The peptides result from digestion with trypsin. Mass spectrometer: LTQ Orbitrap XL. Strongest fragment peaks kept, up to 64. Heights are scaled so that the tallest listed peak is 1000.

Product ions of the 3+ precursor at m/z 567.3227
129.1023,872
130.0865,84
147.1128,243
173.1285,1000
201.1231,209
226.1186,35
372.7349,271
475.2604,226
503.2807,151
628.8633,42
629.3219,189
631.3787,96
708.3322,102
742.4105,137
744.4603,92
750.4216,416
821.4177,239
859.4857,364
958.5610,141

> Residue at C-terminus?
K (lysine).

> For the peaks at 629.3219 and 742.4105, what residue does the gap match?
Difference 113.0886, in line with leucine or isoleucine (L/I) (residue mass 113.0841).

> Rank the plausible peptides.
TVDKGQIVDLKEQVK - 99%

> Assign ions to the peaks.
- a(2), 173.1285
- y(1)-H2O, 129.1023
- y(13)^2, 750.4216
- y(7), 859.4857
- y(6)^2, 372.7349
- y(1), 147.1128
- b(2), 201.1231
- b(6), 629.3219
- y(4), 503.2807
- y(8), 958.5610
- b(7), 742.4105
- y(5), 631.3787
- y(6), 744.4603
- y(1)-NH3, 130.0865
- y(11)^2, 628.8633